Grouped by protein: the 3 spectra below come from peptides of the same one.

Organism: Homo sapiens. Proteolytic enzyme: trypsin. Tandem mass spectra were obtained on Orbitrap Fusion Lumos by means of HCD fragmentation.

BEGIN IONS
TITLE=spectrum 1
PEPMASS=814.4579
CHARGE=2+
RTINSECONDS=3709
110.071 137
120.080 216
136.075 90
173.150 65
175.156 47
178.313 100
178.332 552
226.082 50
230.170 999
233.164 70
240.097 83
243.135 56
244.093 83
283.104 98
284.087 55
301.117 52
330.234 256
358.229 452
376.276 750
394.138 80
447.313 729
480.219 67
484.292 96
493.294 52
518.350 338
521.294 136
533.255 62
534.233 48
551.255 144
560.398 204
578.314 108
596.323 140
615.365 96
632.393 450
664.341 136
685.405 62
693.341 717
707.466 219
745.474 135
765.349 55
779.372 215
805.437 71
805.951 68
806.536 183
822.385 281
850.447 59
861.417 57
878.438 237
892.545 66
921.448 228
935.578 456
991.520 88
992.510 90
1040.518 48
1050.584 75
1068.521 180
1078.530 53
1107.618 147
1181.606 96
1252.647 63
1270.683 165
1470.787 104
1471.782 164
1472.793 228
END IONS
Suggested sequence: [+229.1629]-QYGN[+0.9840]EVFLAK[+229.1629]
Confidence in the match: near certain
Matched peaks: y1 (376.276), y2 (447.313), y3 (560.398), y4 (707.466), y5 (806.536), y6 (935.578), y8 (1107.618), y9 (1270.683), b1 (358.229), b2 (521.294), b3 (578.314), b4 (693.341), b5 (822.385), b6 (921.448), b7 (1068.521), b8 (1181.606), b9 (1252.647), a1 (330.234), a2 (493.294), prec-NH3²⁺ (805.951), F immonium (120.080), Y immonium (136.075), whole tag (230.170)

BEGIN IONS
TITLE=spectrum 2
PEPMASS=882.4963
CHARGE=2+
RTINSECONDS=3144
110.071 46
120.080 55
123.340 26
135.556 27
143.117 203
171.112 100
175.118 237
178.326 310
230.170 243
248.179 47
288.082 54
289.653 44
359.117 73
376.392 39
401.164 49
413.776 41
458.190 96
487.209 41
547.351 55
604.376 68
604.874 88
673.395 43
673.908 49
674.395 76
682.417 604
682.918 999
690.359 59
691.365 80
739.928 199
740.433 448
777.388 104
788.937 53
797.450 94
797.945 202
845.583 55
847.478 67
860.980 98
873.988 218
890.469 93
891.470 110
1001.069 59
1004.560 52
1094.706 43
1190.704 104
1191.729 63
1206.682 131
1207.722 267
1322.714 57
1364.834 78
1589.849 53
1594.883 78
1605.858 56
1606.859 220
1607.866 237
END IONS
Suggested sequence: AVDDGVNTFK[+229.1629]VLTR
Confidence in the match: near certain
Matched peaks: y1 (175.118), y5 (845.583), y7²⁺ (547.351), y8 (1207.722), y8²⁺ (604.376), y10²⁺ (682.417), y11²⁺ (739.928), y12²⁺ (797.450), b2 (171.112), b4 (401.164), b5 (458.190), b13 (1589.849), y8-NH3 (1190.704), y10-NH3²⁺ (673.908), y12-NH3²⁺ (788.937), a2 (143.117), prec-NH3²⁺ (873.988), internal-DDG (288.082), F immonium (120.080), whole tag (230.170), y8²⁺ iso1 (604.874), y10²⁺ iso1 (682.918)

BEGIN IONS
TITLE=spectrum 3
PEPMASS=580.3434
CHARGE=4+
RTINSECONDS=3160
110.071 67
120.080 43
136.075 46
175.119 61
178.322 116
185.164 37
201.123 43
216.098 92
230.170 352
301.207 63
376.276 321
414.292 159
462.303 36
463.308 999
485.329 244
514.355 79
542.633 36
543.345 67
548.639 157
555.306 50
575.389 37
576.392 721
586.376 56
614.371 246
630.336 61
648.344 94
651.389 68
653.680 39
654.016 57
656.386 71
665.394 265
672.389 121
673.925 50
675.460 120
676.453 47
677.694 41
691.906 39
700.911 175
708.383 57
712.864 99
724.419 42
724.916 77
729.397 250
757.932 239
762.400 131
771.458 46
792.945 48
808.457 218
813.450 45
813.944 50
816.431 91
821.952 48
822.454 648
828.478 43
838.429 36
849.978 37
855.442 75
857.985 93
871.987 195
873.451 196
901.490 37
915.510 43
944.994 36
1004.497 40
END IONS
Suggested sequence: [+229.1629]-ALAEN[+0.9840]SGVK[+229.1629]ANEVISK[+229.1629]
Confidence in the match: near certain
Matched peaks: y1 (376.276), y2 (463.308), y3 (576.392), y4 (675.460), y8²⁺ (673.925), b1 (301.207), b2 (414.292), b3 (485.329), b4 (614.371), b5 (729.397), b6 (816.431), b7 (873.451), b9²⁺ (665.394), b10²⁺ (700.911), b11²⁺ (757.932), b12²⁺ (822.454), b13²⁺ (871.987), b7-H2O (855.442), b9-H2O²⁺ (656.386), b10-H2O²⁺ (691.906), b12-H2O²⁺ (813.450), b12-NH3²⁺ (813.944), a4 (586.376), internal-IS (201.123), internal-GVK[+229.1629] (514.355), internal-K[+229.1629]AN (543.345), internal-K[+229.1629]ANE (672.389), whole tag (230.170)

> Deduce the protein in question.
T-complex protein 1 subunit theta (CCT8, P50990).

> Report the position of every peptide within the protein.
QYGNEVFLAK (172-181), AVDDGVNTFKVLTR (391-404), ALAENSGVKANEVISK (451-466).

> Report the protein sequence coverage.
They cover 40 of 548 residues (7%).